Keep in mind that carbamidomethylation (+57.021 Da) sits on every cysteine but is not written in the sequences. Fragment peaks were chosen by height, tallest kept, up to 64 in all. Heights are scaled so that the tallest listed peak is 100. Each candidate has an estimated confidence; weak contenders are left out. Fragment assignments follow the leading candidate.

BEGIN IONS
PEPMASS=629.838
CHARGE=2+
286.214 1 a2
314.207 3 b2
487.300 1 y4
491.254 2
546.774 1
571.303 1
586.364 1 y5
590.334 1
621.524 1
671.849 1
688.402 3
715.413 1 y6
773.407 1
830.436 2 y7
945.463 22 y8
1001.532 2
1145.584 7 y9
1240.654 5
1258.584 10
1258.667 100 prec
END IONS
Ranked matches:
- LK[Lactyl]DDEVAQLR | 75%
- something else | 25%
Observed mass: 1257.661 Da

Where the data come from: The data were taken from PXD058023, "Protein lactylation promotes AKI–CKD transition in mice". Taxonomy: Mus musculus. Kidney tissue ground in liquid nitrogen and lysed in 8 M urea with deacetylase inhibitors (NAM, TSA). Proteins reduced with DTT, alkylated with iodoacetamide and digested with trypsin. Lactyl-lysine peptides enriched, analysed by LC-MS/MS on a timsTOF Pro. Sample conditions: material: kidney. Proteins were subjected to digestion with trypsin. Tandem mass spectra were obtained on timsTOF Pro. Peaks come from MaxQuant's processed lists, in which most multiply charged fragments are given as 1+.